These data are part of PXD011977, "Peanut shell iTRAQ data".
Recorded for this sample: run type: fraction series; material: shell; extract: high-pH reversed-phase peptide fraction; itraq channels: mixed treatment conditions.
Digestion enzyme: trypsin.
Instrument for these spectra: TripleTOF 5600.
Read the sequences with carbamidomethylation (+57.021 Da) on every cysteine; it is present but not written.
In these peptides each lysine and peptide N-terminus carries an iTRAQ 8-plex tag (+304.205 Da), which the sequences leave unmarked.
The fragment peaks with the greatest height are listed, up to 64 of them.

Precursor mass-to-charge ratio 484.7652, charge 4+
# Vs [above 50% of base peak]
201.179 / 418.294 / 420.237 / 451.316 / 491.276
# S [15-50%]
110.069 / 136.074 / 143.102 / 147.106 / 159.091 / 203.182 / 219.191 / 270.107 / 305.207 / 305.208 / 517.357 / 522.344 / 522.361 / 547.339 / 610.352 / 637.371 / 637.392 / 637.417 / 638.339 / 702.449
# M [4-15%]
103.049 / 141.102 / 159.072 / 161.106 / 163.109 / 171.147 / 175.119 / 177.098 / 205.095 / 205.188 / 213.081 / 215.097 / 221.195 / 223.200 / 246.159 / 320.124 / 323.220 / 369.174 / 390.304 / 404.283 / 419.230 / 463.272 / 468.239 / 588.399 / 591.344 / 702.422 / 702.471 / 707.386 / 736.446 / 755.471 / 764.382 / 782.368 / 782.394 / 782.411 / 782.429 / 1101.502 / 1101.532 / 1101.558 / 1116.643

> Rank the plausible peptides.
DAFSGFGDVVDAK 99%

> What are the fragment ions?
451.32 = y1+; 522.36 = y2+; 637.39 = y3+; 736.45 = y4+; 420.24 = b1+; 491.28 = b2+; 638.34 = b3+; 782.39 = b5+; 1101.50 = b8+; 764.38 = b5-H2O+; 463.27 = a2+; 610.35 = a3+; 320.12 = int. FGD; 305.21 = whole tag

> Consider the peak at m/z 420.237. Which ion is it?
Assignment for m/z 420.237: b1+, i.e. the first residue (D), charge 1+.

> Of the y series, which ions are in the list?
y1, y2, y3 and y4.

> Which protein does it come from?
RRM domain-containing protein (Ahy_B04g069176, A0A444ZBU5), residues 54 to 66.

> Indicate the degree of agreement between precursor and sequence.
Theoretical m/z 484.7623; mass error +6.1 ppm.